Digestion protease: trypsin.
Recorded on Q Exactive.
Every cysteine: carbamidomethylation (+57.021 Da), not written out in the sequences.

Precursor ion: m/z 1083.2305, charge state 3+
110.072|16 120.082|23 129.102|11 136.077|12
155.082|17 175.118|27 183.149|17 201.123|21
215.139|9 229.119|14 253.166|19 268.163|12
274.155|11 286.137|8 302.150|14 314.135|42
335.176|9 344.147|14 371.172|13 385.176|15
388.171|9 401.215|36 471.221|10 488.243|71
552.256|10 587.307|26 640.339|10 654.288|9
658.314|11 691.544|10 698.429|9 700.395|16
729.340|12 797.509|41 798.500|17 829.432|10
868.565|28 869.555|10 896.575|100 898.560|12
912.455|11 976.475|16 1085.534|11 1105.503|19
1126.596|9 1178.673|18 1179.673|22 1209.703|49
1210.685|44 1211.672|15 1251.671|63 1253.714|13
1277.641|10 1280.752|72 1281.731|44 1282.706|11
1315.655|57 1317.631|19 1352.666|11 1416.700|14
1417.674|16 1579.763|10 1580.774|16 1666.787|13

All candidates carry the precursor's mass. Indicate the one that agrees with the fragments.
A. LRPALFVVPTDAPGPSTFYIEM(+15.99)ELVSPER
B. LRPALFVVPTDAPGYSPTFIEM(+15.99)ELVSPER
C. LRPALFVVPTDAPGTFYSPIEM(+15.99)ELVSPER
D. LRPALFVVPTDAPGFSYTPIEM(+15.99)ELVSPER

Selected: D, LRPALFVVPTDAPGFSYTPIEM(+15.99)ELVSPER.

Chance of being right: 0.99
Annotated peaks: 120.082: immonium F, 136.077: immonium Y, 155.082: int PG, 175.118: y1, 253.166: b2-NH3, 302.150: int PGF, 314.135: int PTD, 401.215: y3, 471.221: y4-NH3, 488.243: y4, 587.307: y5, 698.429: b6, 700.395: y6, 797.509: b7, 829.432: y7, 896.575: b8, 976.475: y8, 1105.503: y9, 1209.703: b11, 1280.752: b12, 1315.655: y11, 1416.700: y12, 1579.763: y13, 1580.774: y13 isotope, 1666.787: y14